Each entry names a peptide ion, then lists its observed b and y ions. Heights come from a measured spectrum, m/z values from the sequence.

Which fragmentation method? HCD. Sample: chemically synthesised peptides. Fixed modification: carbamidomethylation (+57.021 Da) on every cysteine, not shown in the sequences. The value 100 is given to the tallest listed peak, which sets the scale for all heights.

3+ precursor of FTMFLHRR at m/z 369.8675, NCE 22
175.119	3	y1+
249.123	6	b2+
291.185	2	y4++
364.719	10	y5++
430.240	80	y6++
480.763	100	y7++

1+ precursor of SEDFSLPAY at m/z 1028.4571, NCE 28
182.081	2	y1+
217.082	4	b2+
253.118	14	y2+
332.109	26	b3+
350.171	100	y3+
463.255	13	y4+
479.177	13	b4+
566.209	12	b5+
679.293	12	b6+
847.383	2	b8+

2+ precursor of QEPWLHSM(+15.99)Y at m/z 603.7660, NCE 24
182.081	11	y1+
258.108	40	b2+
329.117	3	y2+
416.149	9	y3+
475.215	92	y7++
513.229	5	b8++
553.208	16	y4+
654.325	1	b5+
666.292	14	y5+
791.383	2	b6+
852.371	9	y6+
949.424	100	y7+
1078.466	2	y8+

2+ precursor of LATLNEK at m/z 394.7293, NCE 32
147.113	20	y1+
185.128	37	b2+
276.155	27	y2+
286.176	3	b3+
390.198	62	y3+
503.282	31	y4+
604.330	100	y5+
675.367	67	y6+

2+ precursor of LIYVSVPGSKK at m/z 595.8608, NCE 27
147.113	2	y1+
227.175	37	b2+
390.239	24	b3+
401.245	2	y8++
482.777	41	y9++
489.307	5	b4+
516.314	39	y5+
539.319	8	y10++
576.339	2	b5+
615.382	9	y6+
702.414	60	y7+
801.483	35	y8+
964.546	100	y9+
1077.630	2	y10+

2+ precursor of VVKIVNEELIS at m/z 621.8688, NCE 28
199.144	7	b2+
219.134	100	y2+
327.239	2	b3+
332.218	6	y3+
440.323	1	b4+
456.263	14	b8++
512.805	3	b9++
911.520	51	b8+
1024.604	31	b9+
1044.594	6	y9+

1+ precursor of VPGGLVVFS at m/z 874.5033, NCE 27
197.128	3	b2+
253.118	3	y2+
311.171	3	b4+
352.187	1	y3+
424.255	68	b5+
523.324	100	b6+
622.392	64	b7+
769.461	23	b8+
775.435	16	y8+

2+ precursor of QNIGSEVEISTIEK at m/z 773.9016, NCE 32
147.113	27	y1+
243.109	82	b2+
276.155	35	y2+
356.193	23	b3+
389.239	20	y3+
413.214	7	b4+
490.287	20	y4+
577.319	70	y5+
690.403	33	y6+
819.446	52	y7+
918.514	55	y8+
1047.557	33	y9+
1134.589	33	y10+
1191.610	100	y11+
1304.694	33	y12+

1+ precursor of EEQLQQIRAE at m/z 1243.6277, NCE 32
219.098	2	y2+
259.092	7	b2+
375.199	20	y3+
387.151	64	b3+
488.283	15	y4+
500.235	34	b4+
616.341	13	y5+
628.294	31	b5+
744.400	10	y6+
756.352	30	b6+
857.484	11	y7+
869.436	14	b7+
985.543	72	y8+
1025.537	54	b8+
1096.575	26	b9+
1114.585	100	y9+

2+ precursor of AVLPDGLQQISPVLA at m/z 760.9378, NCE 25
171.113	39	b2+
203.139	100	y2+
284.197	52	b3+
302.207	3	y3+
381.250	3	b4+
399.260	92	y4+
486.292	56	y5+
496.277	3	b5+
553.298	21	b6+
599.376	3	y6+
666.382	18	b7+
727.435	12	y7+
794.441	22	b8+
855.493	7	y8+
922.499	24	b9+
1035.583	96	b10+
1122.615	76	b11+
1219.668	4	b12+
1237.679	36	y12+
1318.737	74	b13+

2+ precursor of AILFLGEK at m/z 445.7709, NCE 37
147.113	35	y1+
185.128	52	b2+
276.155	18	y2+
298.213	5	b3+
333.177	100	y3+
446.261	88	y4+
593.329	54	y5+
706.413	61	y6+
819.497	2	y7+

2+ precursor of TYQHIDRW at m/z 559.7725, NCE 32
205.097	38	y1+
265.118	18	b2+
361.198	32	y2+
363.688	32	y5++
393.177	6	b3+
427.717	9	y6++
457.728	5	b7++
476.225	37	y3+
509.249	16	y7++
530.236	9	b4+
589.309	62	y4+
643.320	3	b5+
726.368	100	y5+
758.347	3	b6+
854.427	56	y6+
1017.490	4	y7+

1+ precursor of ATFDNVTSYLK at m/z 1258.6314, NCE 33
147.113	11	y1+
173.092	9	b2+
260.197	21	y2+
423.260	23	y3+
435.187	14	b4+
510.292	62	y4+
549.230	32	b5+
611.340	100	y5+
648.299	60	b6+
710.408	18	y6+
749.346	13	b7+
824.451	37	y7+
836.378	11	b8+
939.478	11	y8+
999.442	11	b9+
1086.547	12	y9+
1112.526	4	b10+
1187.594	4	y10+